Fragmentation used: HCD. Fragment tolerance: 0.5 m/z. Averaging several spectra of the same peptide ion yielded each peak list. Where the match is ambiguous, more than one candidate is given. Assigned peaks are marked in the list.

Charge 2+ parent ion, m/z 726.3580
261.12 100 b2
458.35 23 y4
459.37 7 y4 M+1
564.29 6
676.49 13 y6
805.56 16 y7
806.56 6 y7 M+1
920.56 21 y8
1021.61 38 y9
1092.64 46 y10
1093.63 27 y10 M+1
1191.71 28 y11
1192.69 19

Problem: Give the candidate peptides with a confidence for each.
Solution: MEVATDEAFTPIK
Estimated confidence: very strong

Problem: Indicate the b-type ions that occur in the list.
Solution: b2.

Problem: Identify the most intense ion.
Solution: m/z 261.12, ion b2, the first 2 residues (ME), charge 1+.

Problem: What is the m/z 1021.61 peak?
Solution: Peak m/z 1021.61 -> y9: the last 9 residues (TDEAFTPIK), charge 1+.